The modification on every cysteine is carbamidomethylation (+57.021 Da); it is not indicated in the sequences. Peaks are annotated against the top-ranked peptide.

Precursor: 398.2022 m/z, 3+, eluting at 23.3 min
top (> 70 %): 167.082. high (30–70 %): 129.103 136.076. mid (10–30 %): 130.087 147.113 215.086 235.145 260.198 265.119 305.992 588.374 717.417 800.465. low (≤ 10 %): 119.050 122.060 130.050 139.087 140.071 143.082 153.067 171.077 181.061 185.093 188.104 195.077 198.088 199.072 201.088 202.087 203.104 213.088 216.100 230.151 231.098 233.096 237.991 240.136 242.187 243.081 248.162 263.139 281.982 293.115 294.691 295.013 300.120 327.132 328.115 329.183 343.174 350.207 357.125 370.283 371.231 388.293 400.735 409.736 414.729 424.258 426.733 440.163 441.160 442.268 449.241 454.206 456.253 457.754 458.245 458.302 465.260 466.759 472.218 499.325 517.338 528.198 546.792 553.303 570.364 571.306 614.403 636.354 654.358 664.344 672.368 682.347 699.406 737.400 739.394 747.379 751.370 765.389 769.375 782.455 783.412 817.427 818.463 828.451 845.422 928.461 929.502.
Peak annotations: 147.11 -> y1 +K; 260.20 -> y2 +L; 388.29 -> y3 +K; 517.34 -> y4 +E; 588.37 -> y5 +A; 294.69 -> y5(2+); 717.42 -> y6 +E; 818.46 -> y7 +T; 409.74 -> y7(2+); 466.76 -> y8(2+) +N; 129.10 -> y1-18; 130.09 -> y1-17; 242.19 -> y2-18; 370.28 -> y3-18; 499.33 -> y4-18; 570.36 -> y5-18; 699.41 -> y6-18; 350.21 -> y6-18(2+); 400.74 -> y7-18(2+); 457.75 -> y8-18(2+); 458.25 -> y8-17(2+); 243.08 -> b2-18; 357.13 -> b3-18; 233.10 -> a2; 329.18 -> internal AEK; 371.23 -> internal EKL; 442.27 -> internal AEKL
Matches:
  EMNTEAEKLK [99%]
PTMs: none | Precursor mass error: +3.5 ppm | Residues whose order the peaks leave open: E1-M2

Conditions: Species sampled: Homo sapiens. Digestion protease: trypsin. Fragmentation method: HCD.